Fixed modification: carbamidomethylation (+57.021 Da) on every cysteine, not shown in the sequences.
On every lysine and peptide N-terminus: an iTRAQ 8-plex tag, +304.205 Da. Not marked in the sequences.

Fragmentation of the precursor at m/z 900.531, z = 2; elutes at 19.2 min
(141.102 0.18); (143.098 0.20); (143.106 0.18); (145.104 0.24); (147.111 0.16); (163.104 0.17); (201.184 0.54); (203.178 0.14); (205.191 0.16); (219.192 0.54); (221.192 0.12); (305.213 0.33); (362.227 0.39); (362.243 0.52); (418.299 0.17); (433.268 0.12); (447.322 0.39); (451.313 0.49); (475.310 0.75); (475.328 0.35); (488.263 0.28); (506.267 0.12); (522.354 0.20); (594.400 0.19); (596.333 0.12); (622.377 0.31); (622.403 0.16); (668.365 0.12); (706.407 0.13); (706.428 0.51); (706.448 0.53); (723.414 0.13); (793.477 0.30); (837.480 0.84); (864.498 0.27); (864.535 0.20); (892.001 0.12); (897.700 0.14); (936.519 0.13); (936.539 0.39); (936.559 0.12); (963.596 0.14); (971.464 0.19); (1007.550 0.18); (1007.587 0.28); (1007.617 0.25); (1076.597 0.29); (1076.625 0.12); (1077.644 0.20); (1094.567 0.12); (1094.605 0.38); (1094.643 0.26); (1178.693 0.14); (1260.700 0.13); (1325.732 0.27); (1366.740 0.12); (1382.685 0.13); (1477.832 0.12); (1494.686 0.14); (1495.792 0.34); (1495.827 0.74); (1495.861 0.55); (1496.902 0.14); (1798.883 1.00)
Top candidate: GIFTNVASPSAK
Confidence in the match: secure
Not ruled out: none in contention
PTMs: only the fixed ones
Elemental formula: C67[13C]14H134N20[15N]2O23
Theoretical neutral mass: 1799.0403 Da
Intensity explained: 37%
Backbone bonds with an ion: 8 of 11
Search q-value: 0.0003
Observed mass: 1799.047 Da
Order not shown by the fragments: G1-I2, T4-N5, P9-S10
Peak annotations:
451.313 → y1 +K
522.354 → y2 +A
706.448 → y4 +PS
793.477 → y5 +S
864.498 → y6 +A
963.596 → y7 +V
1325.732 → y10 +FTN
475.310 → b2 +GI
622.377 → b3 +F
837.480 → b5 +TN
936.539 → b6 +V
1007.587 → b7 +A
1094.605 → b8 +S
1076.597 → b8-H2O
1260.700 → b10-H2O
447.322 → a2
594.400 → a3
892.001 → prec-NH3^2
305.213 → intact tag

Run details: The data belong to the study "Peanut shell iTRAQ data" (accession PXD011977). Source organism: Arachis hypogaea. Sample details: run type: fraction series; material: shell; extract: high-pH reversed-phase peptide fraction; itraq channels: mixed treatment conditions. Cleavage enzyme: trypsin. Data acquired on TripleTOF 5600.